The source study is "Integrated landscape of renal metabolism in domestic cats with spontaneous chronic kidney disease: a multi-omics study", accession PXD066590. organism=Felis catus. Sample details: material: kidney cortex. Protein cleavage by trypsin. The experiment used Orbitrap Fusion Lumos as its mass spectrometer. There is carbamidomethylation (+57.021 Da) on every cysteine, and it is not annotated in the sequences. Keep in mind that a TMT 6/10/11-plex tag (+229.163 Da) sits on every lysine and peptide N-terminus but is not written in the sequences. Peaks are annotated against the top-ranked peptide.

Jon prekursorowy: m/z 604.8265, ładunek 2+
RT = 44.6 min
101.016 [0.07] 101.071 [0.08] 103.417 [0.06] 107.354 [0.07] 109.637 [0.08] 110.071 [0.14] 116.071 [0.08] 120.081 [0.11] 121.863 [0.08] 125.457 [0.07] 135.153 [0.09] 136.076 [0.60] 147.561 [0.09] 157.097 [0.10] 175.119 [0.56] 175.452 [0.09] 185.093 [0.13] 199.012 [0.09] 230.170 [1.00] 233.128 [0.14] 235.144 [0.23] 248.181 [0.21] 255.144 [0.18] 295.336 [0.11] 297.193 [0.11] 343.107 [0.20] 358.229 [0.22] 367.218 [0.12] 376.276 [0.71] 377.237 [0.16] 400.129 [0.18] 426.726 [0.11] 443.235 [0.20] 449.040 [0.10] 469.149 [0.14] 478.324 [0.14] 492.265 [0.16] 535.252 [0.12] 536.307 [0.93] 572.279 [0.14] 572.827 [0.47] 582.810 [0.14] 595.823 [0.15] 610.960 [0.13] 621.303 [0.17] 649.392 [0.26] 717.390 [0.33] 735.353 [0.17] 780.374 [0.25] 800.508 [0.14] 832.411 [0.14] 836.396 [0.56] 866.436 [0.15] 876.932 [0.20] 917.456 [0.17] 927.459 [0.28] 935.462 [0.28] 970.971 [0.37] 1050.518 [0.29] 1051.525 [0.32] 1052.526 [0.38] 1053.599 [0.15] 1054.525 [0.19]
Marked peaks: {"y1+ +R": 175.119, "y6+": 717.390, "y7+ +D": 832.411, "b1+ +F": 377.237, "b2+ +D": 492.265, "b3+ +E": 621.303, "b4+ +N": 735.353, "b5+ +T": 836.396, "b6+ +V": 935.462, "b6-H2O+": 917.456, "parent-H2O++": 595.823, "imm(F)": 120.081, "whole tag": 230.170}
Leading candidate: FDENTVVR
Match confidence: 99%
PTMs: only the fixed ones; Calculated monoisotopic mass: 1207.6400 Da; Error: -1.3 ppm; Explained intensity: 28%; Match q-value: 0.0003; Measured neutral mass: 1207.638 Da